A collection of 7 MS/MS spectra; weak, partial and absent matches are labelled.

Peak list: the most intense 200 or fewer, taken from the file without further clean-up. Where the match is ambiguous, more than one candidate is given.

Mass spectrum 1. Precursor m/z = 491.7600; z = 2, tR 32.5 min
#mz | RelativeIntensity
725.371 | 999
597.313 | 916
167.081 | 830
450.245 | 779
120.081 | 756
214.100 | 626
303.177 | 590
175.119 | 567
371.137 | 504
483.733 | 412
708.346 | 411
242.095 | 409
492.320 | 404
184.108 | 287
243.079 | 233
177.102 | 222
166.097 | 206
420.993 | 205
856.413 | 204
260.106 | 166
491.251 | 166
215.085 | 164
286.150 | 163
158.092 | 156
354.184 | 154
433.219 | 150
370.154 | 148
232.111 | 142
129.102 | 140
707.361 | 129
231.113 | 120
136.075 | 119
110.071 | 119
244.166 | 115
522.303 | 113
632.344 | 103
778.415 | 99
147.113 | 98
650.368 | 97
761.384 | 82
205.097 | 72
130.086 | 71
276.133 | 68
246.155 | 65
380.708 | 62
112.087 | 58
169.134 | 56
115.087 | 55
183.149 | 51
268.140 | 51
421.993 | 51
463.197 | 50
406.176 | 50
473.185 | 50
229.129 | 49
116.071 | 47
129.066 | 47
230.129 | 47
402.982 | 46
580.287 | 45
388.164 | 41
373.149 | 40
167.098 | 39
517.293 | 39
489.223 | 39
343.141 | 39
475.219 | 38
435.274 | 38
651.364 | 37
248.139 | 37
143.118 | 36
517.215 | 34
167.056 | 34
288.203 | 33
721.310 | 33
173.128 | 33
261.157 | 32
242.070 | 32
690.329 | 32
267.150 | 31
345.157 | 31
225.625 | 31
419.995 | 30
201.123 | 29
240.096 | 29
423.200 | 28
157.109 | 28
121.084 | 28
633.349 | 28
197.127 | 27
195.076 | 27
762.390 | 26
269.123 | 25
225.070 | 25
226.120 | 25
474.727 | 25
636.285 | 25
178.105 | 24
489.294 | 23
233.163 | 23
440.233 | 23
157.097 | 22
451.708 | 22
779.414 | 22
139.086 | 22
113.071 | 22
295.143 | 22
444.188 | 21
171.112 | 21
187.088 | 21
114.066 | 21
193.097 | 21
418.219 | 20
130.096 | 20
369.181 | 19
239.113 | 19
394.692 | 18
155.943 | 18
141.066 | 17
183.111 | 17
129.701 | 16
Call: GFQQSFLR
ID confidence: 85%
Other candidates: none close
Explained intensity: 16% | Residues whose order the peaks leave open: G1-F2
Fragment annotation: {"120.081": "immonium F", "175.119": "y1", "177.102": "a2", "158.092": "y1-NH3", "522.303": "y4", "632.344": "y5-H2O", "778.415": "y6", "205.097": "b2", "380.708": "y6-H2O²⁺", "112.087": "immonium R-NH3", "435.274": "y3", "288.203": "y2", "157.109": "y1-H2O", "121.084": "immonium F+i", "633.349": "y5-H2O+i", "178.105": "a2+i", "779.414": "y6+i", "444.188": "b4-NH3", "187.088": "b2-H2O"}

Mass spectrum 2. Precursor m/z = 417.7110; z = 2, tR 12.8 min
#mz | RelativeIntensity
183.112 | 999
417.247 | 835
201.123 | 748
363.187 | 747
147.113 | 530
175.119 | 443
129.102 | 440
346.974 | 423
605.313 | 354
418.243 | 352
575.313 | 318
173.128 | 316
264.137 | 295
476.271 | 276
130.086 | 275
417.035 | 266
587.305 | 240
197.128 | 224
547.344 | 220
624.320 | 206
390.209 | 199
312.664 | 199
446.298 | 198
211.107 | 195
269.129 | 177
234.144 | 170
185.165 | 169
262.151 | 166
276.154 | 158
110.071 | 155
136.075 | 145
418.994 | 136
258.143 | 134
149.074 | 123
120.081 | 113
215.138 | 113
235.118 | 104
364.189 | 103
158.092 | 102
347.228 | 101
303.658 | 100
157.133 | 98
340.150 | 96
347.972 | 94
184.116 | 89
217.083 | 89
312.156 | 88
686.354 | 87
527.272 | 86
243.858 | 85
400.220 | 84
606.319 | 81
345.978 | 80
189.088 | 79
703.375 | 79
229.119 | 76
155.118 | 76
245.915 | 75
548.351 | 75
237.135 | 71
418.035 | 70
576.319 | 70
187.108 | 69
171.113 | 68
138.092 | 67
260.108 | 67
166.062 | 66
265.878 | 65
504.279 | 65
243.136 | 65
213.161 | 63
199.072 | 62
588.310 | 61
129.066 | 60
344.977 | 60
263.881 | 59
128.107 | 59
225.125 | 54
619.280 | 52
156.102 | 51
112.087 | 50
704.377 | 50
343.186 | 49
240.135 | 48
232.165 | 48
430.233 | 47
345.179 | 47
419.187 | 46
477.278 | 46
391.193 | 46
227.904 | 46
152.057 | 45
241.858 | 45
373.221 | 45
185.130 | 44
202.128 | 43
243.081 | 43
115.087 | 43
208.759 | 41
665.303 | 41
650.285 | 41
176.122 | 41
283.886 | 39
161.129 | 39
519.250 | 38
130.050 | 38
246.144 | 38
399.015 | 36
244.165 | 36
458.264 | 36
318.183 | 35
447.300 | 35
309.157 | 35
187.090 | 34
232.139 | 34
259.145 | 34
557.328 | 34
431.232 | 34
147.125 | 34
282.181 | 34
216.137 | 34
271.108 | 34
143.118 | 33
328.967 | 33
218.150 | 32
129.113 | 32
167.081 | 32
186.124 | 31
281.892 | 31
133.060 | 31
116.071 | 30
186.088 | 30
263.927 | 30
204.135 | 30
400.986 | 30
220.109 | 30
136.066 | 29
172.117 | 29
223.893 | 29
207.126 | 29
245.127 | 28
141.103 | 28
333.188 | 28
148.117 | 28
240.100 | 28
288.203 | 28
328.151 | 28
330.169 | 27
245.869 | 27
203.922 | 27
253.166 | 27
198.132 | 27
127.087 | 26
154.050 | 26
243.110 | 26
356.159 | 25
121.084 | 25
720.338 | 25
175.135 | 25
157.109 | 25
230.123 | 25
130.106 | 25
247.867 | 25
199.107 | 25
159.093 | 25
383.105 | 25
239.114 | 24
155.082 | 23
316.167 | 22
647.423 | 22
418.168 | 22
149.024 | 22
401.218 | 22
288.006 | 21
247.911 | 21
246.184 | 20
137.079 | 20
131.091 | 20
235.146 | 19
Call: MQALESR
ID confidence: 85%
Other candidates: none close
Explained intensity: 10% | Residues whose order the peaks leave open: none
Fragment annotation: {"175.119": "y1", "575.313": "y5", "262.151": "y2", "158.092": "y1-NH3", "686.354": "y6-NH3", "703.375": "y6", "576.319": "y5+i", "260.108": "b2", "504.279": "y4", "112.087": "immonium R-NH3", "704.377": "y6+i", "343.186": "y6-H2O²⁺", "391.193": "y3", "243.081": "b2-NH3", "176.122": "y1+i", "129.113": "immonium R", "245.127": "y2-NH3", "157.109": "y1-H2O"}

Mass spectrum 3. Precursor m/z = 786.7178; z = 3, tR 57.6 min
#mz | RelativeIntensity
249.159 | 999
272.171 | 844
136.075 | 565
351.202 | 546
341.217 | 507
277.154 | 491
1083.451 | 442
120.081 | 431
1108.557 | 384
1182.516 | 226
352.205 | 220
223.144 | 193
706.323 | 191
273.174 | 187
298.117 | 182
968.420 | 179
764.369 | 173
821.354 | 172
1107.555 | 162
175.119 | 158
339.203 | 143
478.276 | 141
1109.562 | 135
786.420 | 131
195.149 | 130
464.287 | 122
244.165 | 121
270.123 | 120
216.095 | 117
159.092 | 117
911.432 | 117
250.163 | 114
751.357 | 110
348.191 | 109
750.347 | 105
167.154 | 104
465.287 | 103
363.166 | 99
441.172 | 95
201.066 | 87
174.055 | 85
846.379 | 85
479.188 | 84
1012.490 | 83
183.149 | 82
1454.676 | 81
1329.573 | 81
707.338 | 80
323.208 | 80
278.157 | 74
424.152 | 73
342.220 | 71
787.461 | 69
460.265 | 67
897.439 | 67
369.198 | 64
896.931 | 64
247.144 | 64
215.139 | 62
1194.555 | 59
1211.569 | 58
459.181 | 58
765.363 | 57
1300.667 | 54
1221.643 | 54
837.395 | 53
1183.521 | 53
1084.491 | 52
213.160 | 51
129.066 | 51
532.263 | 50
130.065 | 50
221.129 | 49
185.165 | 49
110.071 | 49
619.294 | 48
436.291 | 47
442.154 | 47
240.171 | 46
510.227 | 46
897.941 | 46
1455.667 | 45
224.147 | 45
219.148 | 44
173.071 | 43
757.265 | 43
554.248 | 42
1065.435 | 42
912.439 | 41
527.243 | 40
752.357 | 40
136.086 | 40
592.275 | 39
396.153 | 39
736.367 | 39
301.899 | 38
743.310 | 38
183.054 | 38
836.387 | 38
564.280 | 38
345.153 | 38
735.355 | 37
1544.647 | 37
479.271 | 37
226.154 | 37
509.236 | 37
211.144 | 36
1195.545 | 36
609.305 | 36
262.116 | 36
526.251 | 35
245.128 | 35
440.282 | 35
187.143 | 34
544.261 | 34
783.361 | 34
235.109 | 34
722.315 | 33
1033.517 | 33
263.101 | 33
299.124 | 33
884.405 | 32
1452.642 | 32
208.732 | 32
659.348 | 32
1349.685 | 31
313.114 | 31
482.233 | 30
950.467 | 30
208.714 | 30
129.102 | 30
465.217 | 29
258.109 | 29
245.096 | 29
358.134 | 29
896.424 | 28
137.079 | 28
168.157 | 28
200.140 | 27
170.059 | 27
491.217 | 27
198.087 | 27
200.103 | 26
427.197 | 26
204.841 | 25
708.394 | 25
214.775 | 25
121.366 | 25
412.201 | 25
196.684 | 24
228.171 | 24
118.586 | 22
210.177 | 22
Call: no reliable match

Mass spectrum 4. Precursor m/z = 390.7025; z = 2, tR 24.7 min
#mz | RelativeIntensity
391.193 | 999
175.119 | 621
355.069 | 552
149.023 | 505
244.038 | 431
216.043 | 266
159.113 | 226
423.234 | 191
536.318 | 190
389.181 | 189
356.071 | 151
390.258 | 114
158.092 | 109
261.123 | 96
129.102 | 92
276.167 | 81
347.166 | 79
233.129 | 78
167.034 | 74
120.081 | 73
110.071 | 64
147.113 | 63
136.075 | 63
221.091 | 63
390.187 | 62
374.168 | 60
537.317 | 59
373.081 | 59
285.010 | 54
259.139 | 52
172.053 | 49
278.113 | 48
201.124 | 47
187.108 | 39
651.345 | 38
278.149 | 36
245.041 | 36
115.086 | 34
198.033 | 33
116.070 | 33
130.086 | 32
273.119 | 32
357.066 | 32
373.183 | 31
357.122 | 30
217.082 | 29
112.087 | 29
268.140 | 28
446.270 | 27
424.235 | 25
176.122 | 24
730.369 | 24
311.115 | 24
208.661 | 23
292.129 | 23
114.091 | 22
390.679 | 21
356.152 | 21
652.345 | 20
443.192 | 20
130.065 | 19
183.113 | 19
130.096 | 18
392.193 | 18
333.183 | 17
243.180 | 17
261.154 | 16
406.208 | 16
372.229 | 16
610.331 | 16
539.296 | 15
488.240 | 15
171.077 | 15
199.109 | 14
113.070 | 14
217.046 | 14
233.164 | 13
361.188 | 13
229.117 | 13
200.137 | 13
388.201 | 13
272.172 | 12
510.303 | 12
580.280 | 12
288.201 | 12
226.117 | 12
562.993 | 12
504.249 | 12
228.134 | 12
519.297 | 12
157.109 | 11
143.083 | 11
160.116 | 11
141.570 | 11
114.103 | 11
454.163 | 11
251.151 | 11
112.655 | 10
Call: no peptide assigned

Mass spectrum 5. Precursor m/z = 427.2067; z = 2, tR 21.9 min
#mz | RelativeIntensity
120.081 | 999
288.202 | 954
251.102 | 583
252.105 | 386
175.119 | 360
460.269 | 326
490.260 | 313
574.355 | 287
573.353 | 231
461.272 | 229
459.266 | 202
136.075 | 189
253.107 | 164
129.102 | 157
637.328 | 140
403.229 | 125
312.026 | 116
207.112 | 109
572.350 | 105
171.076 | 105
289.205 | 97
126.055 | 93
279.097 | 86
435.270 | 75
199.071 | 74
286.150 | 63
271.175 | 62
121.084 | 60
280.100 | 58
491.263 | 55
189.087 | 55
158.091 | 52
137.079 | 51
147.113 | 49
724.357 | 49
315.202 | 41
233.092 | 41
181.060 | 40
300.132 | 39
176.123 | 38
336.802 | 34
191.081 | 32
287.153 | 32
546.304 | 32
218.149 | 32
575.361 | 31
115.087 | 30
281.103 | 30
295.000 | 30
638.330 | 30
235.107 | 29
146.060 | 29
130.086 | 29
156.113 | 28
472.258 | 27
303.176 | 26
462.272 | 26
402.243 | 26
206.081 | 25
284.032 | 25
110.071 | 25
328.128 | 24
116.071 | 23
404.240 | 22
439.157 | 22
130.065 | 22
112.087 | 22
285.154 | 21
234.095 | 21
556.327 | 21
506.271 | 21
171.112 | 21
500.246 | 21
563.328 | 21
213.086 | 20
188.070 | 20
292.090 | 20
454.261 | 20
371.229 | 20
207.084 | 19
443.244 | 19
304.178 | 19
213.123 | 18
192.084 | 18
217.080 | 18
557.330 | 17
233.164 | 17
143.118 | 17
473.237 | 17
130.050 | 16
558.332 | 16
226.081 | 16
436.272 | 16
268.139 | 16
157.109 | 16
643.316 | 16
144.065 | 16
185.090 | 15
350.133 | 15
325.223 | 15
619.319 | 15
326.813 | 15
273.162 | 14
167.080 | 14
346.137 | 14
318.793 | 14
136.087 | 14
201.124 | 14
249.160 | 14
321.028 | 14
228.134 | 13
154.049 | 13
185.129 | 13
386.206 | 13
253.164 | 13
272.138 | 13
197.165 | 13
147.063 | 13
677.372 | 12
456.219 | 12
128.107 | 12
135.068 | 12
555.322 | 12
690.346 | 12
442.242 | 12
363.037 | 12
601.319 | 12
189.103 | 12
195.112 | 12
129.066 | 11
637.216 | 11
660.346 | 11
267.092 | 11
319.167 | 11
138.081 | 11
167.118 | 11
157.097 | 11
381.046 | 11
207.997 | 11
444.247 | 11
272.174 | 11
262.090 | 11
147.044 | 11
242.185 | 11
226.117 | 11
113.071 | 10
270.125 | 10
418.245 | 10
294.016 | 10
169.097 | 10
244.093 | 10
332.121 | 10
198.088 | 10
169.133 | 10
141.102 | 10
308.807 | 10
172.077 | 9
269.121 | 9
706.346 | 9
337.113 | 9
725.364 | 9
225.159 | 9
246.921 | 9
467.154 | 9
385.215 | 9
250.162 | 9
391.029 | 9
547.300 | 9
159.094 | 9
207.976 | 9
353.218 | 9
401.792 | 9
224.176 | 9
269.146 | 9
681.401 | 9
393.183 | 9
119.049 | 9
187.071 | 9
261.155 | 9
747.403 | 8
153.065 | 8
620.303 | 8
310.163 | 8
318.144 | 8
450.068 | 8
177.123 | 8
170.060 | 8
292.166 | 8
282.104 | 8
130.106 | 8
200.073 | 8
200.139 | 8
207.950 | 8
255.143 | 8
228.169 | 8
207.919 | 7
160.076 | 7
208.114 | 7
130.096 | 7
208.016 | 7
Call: ESFSDLR
ID confidence: 95%
Other candidates: none close
Explained intensity: 40% | Residues whose order the peaks leave open: none
Fragment annotation: {"120.081": "immonium F", "288.202": "y2", "175.119": "y1", "490.260": "y4", "637.328": "y5", "403.229": "y3", "207.112": "internal-SF-CO", "289.205": "y2+i", "199.071": "b2-H2O", "271.175": "y2-NH3", "121.084": "immonium F+i", "491.263": "y4+i", "189.087": "a2", "158.091": "y1-NH3", "724.357": "y6", "176.123": "y1+i", "638.330": "y5+i", "235.107": "internal-SF", "112.087": "immonium R-NH3", "217.080": "b2", "473.237": "y4-NH3", "157.109": "y1-H2O", "350.133": "internal-FSD", "619.319": "y5-H2O", "346.137": "b3-H2O", "386.206": "y3-NH3", "319.167": "y5²⁺", "332.121": "internal-FSD-H2O", "706.346": "y6-H2O", "725.364": "y6+i", "385.215": "y3-H2O", "159.094": "y1-NH3+i", "620.303": "y5-NH3", "310.163": "y5-H2O²⁺", "200.073": "b2-H2O+i"}

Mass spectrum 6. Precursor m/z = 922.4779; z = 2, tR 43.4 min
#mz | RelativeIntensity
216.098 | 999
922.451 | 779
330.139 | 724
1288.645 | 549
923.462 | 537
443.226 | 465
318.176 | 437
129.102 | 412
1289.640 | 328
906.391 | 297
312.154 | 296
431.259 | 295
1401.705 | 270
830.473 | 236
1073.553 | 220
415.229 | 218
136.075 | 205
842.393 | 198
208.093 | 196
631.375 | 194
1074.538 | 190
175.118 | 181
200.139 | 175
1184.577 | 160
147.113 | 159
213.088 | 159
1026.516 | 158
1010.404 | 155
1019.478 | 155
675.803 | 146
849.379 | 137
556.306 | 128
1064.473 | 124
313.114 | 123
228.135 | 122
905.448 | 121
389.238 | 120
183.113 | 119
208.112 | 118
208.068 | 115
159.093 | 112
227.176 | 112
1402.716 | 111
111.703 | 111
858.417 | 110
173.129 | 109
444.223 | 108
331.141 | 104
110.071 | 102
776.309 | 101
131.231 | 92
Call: SQNLLSQNEAQSLLGNK
ID confidence: 99%
Other candidates: none close
Explained intensity: 52% | Residues whose order the peaks leave open: S1-Q2, S6-Q7, N8-E9, A10-Q11, S12-L13, G15-N16
Fragment annotation: {"216.098": "b2", "330.139": "b3", "1288.645": "y12", "443.226": "b4", "318.176": "y3", "129.102": "y1-H2O", "1289.640": "y12+i", "431.259": "y4", "830.473": "y8", "1073.553": "y10", "415.229": "a4", "631.375": "y6", "200.139": "internal-NL-CO", "1184.577": "y11-NH3", "147.113": "y1", "556.306": "b5", "313.114": "b3-NH3", "228.135": "internal-NL", "227.176": "internal-LL", "331.141": "b3+i"}

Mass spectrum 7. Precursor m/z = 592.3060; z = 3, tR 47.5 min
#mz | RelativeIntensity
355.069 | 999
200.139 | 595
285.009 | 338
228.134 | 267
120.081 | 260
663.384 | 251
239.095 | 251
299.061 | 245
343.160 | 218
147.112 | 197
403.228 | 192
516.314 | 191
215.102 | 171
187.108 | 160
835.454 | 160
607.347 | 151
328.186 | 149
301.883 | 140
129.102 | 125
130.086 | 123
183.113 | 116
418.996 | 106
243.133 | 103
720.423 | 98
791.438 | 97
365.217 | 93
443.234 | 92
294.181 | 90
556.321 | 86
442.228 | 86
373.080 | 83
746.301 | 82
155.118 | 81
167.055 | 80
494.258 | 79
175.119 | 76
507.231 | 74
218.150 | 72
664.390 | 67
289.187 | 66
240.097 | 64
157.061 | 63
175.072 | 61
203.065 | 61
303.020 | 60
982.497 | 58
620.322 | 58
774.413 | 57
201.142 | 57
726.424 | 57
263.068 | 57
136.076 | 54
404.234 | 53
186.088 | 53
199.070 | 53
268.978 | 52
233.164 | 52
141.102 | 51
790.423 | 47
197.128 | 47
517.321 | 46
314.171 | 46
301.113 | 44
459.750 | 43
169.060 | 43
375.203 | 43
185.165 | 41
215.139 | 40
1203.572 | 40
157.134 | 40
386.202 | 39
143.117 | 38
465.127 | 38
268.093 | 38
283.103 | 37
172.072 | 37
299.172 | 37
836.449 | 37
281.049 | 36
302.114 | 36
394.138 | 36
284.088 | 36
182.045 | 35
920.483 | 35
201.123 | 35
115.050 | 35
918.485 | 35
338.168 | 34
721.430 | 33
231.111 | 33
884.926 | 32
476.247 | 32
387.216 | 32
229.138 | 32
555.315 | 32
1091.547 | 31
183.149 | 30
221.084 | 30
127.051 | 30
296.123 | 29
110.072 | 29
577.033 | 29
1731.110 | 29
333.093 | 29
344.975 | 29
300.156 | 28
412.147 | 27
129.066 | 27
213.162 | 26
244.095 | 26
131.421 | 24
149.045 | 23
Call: not identified

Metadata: Peptides were produced with trypsin as the protease. Fragment spectra were generated by HCD and measured on Q Exactive.